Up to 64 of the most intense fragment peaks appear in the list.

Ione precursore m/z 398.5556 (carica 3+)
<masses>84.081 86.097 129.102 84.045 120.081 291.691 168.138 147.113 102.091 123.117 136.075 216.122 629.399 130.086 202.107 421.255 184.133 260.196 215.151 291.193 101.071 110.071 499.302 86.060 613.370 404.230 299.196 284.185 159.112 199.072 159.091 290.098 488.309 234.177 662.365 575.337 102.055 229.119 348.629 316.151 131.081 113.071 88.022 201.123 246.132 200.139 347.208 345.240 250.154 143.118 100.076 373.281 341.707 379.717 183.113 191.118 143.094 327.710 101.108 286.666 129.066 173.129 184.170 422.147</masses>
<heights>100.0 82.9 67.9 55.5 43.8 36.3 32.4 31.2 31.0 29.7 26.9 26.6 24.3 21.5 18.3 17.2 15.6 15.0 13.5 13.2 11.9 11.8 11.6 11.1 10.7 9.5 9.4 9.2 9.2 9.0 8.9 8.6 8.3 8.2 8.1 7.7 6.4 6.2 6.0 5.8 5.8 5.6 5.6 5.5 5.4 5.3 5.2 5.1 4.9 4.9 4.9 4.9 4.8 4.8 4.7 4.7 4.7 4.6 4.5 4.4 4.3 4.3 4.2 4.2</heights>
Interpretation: KAFGQSSDLLK (0.99)
PTMs: none | Theoretical neutral mass: 1192.6452 Da | Mass error: -0.2 ppm | Intensity explained: 50% | From protein: Zinc finger and SCAN domain-containing protein 21 (ZSCAN21, Q9Y5A6) | Position in protein: 339-349 | Species: Homo sapiens | Neutral mass: 1192.645 Da
Assigned peaks: [(147.11, "y1 +K"), (260.20, "y2 +L"), (373.28, "y3 +L"), (488.31, "y4 +D"), (575.34, "y5 +S"), (662.37, "y6 +S"), (200.14, "b2 +KA"), (347.21, "b3 +F"), (404.23, "b4 +G"), (129.10, "y1-H2O"), (130.09, "y1-NH3"), (183.11, "b2-NH3"), (101.11, "a1"), (290.10, "int(SSD)"), (316.15, "int(SDL)"), (84.05, "Q-NH3 immonium"), (84.08, "K-NH3 immonium"), (86.10, "L/I immonium"), (101.07, "Q immonium"), (120.08, "F immonium")]

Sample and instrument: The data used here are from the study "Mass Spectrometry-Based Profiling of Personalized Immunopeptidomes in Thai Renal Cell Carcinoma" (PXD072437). The material is from Homo sapiens. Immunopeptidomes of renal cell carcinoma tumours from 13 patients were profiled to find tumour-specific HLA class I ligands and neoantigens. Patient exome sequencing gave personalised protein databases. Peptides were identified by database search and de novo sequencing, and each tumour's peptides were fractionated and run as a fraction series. Sample conditions: material: kidney tumour tissue; clinical group: renal cell carcinoma; extract: HLA class I immunopeptides (W6/32 immunoprecipitation); fraction: 2. Take into account that no protease digestion was applied to these peptides. The instrument in this experiment was Q Exactive HF.